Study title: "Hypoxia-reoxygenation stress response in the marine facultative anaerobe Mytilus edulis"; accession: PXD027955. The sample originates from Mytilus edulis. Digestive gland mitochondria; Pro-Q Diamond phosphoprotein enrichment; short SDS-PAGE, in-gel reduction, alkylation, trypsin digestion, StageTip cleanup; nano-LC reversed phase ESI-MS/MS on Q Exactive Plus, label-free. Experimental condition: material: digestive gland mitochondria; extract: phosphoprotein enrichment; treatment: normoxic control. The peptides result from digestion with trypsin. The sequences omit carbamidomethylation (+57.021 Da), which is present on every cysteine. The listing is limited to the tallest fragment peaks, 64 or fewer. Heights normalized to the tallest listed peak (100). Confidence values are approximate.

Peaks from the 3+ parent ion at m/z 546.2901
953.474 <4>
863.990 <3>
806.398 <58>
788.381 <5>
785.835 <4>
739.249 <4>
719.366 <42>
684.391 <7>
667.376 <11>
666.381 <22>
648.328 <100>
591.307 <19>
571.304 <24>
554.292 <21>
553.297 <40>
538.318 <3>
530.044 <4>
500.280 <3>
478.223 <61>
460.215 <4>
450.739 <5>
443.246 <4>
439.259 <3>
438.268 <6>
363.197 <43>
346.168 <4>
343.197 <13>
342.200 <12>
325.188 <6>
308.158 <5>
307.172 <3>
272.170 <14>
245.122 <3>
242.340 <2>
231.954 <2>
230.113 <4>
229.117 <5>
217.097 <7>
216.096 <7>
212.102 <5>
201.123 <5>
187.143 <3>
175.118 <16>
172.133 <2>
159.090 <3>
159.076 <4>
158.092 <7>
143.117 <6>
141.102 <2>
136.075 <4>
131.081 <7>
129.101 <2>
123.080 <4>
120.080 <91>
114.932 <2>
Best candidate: QTILDIFSAGIDTSR
Estimated probability: 0.99
Next best: none close
Modifications: none | Theoretical neutral mass: 1635.8468 Da | Intensity explained: 84% | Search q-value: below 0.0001 | Measured neutral mass: 1635.848 Da
What each peak is: y1+ at 175.12, y3+ at 363.20, y4+ at 478.22, y5+ at 591.31, y6+ at 648.33, y7+ at 719.37, y8+ at 806.40, y9+ at 953.47, b2+ at 230.11, b3+ at 343.20, b5+ at 571.30, b6+ at 684.39, y1-NH3+ at 158.09, y2-NH3+ at 245.12, y3-NH3+ at 346.17, y4-H2O+ at 460.22, y8-H2O+ at 788.38, b2-H2O+ at 212.10, b3-H2O+ at 325.19, b4-H2O+ at 438.27, b4-NH3+ at 439.26, b5-H2O+ at 553.30, b6-H2O+ at 666.38, SA-CO internal at 131.08, SA internal at 159.08, LD-CO internal at 201.12, SAG internal at 216.10, LD internal at 229.12, ILD internal at 342.20, TILD internal at 443.25, imm(F) at 120.08